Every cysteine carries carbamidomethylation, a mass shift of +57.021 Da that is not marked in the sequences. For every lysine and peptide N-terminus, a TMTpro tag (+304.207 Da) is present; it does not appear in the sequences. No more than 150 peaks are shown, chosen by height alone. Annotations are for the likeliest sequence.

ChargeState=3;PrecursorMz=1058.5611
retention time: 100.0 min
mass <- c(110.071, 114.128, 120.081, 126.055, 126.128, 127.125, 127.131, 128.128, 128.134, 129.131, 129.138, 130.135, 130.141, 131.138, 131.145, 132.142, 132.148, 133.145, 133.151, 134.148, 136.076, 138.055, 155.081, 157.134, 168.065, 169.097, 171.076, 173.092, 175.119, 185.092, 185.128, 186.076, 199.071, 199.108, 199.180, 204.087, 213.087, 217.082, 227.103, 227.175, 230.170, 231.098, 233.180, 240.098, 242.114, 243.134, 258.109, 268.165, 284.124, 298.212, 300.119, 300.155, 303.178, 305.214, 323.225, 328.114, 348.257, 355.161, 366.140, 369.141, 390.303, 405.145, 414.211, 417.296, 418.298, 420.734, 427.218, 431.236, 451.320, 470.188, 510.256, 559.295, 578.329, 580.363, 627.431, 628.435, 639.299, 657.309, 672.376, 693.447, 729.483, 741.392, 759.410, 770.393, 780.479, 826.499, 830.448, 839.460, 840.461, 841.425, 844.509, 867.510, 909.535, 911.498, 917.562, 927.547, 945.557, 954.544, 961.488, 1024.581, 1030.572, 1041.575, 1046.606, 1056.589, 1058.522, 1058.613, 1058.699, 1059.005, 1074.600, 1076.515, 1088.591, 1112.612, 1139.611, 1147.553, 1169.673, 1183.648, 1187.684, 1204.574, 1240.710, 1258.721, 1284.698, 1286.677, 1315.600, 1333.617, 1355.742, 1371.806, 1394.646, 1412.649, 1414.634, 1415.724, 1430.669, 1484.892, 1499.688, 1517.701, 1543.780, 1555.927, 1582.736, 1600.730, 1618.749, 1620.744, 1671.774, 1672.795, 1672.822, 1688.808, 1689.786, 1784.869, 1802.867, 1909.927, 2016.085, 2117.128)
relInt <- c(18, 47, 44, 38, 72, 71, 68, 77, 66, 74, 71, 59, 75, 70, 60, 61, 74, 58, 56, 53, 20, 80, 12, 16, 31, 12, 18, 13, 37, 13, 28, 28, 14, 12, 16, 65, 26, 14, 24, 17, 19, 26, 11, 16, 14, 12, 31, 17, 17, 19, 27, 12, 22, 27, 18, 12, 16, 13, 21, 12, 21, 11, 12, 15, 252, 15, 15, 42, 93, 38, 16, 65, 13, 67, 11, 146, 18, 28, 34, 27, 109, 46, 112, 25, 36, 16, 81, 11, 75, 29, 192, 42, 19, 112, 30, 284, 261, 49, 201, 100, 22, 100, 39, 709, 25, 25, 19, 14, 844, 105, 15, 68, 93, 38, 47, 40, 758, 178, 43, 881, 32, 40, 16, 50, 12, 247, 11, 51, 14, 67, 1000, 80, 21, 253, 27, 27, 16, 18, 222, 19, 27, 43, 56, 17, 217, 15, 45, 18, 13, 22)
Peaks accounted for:
175.119  y1 +R
303.178  y2 +Q
431.236  y3 +Q
559.295  y4 +Q
672.376  y5 +L
759.410  y6 +S
830.448  y7 +A
961.488  y8 +M
1076.515  y9 +D
1147.553  y10 +A
1204.574  y11 +G
1333.617  y12 +E
1430.669  y13 +P
1517.701  y14 +S
1618.749  y15 +T
1689.786  y16 +A
1802.867  y17 +I
418.298  b1 +L
628.435  b3 +PL
729.483  b4 +T
844.509  b5 +D
945.557  b6 +T
1074.600  b7 +E
1187.684  b8 +L
1258.721  b9 +A
1371.806  b10 +L
1484.892  b11 +I
1555.927  b12 +A
414.211  y3-NH3
1315.600  y12-H2O
1412.649  y13-H2O
1499.688  y14-H2O
1600.730  y15-H2O
1671.774  y16-H2O
1784.869  y17-H2O
826.499  b5-H2O
927.547  b6-H2O
1056.589  b7-H2O
1169.673  b8-H2O
1240.710  b9-H2O
390.303  a1
917.562  a6
1046.606  a7
155.081  int. AT-H2O
157.134  int. LA-CO
173.092  int. AT
185.092  int. SP
185.128  int. LA
199.071  int. TD-H2O
199.108  int. PE-CO
199.180  int. LI-CO
213.087  int. TE-H2O
217.082  int. TD
227.103  int. PE
227.175  int. LI
231.098  int. TE
240.098  int. EGA-H2O
243.134  int. EL
258.109  int. EGA
284.124  int. PEG
298.212  int. LAL
355.161  int. PEGA
405.145  int. DMAS
427.218  int. PLTD
470.188  int. PEGAD
657.309  int. PLTDTE
305.214  intact tag
126.128  tag reporter
127.125  tag reporter
127.131  tag reporter
128.128  tag reporter
128.134  tag reporter
129.131  tag reporter
129.138  tag reporter
130.135  tag reporter
130.141  tag reporter
131.138  tag reporter
131.145  tag reporter
132.142  tag reporter
132.148  tag reporter
133.145  tag reporter
133.151  tag reporter
134.148  tag reporter
Rank 1: LPLTDTELALIATSPEGADMASLQQQR
Posterior probability: 99%
Competing matches: nothing close
Molecular formula: C130[13C]7H230N34[15N]2O47S; Calculated monoisotopic mass: 3172.6610 Da; Intensity explained: 81%; Source protein: Perilipin (Plin3, A0A8I6A147); Residues: 214-240; Taxon: Rattus norvegicus

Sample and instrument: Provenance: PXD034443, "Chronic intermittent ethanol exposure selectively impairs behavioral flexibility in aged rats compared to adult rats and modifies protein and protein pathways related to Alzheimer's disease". Sample species: Rattus norvegicus. Experimental condition: material: hippocampus; time: young adult (8 weeks old at start); tmt mix: ethanol gavage and water gavage rats; fraction: 24. The protease here was trypsin. Data were collected on Q Exactive HF.